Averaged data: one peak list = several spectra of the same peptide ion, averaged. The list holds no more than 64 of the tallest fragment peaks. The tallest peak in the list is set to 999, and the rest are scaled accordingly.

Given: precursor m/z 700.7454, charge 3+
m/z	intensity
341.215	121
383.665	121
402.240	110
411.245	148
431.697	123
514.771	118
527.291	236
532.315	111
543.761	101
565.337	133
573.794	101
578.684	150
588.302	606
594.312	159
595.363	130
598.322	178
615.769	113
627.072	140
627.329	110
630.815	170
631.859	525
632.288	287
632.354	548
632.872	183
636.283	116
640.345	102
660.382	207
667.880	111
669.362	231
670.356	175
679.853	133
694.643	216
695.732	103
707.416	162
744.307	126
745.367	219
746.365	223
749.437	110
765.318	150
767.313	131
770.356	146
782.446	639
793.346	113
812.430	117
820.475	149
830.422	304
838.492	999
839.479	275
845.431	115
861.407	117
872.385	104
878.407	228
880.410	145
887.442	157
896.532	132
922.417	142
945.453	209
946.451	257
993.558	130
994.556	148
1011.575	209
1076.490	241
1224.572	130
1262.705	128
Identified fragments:
m/z 838.492: b8
m/z 782.446: y7
m/z 632.354: y12++ 13C
m/z 631.859: y12++
m/z 527.291: y4
m/z 669.362: y6
m/z 598.322: y5
m/z 670.356: y6 13C
m/z 707.416: b14-H2O++
m/z 820.475: b8-H2O
m/z 1262.705: y12
m/z 341.215: y3
Proposed sequence: ILKPDVTAPGVNILAAWPPK - probable
Mods: none | Molecular formula: C100H162N24O25 | Monoisotopic mass: 2099.2143 Da | Share of listed intensity explained: 33%

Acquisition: Source species: Zea mays. Ions fragmented via CID.